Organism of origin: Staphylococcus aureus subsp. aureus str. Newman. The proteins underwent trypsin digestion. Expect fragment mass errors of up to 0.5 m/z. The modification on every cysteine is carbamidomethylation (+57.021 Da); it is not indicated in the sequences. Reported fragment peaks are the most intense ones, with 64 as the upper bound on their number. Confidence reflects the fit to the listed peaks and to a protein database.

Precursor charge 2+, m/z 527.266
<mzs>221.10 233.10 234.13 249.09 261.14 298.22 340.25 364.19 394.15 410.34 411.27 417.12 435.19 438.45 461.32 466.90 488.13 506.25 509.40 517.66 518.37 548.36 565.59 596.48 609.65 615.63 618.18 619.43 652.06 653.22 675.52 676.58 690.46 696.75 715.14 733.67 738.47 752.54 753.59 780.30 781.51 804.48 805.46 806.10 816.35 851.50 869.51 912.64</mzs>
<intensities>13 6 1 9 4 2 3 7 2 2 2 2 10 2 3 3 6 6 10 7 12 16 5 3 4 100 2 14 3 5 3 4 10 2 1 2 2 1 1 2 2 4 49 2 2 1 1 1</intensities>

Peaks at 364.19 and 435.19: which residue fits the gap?
A gap of 71.00 fits alanine (A), residue mass 71.04.

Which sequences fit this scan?
TFDAASYLR[Label:13C(6)15N(4)] - 99%

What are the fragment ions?
ion	m/z
y2	298.22
y3	461.32
y4	548.36
y5	619.43
y6	690.46
y7	805.46
b2	249.09
b3	364.19
b4	435.19
b5	506.25
a2	221.10
p-H2O²⁺	518.37

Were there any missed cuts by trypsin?
The peptide contains none.

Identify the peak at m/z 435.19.
m/z 435.19 is identified as b4, representing the first 4 residues (TFDA), charge 1+.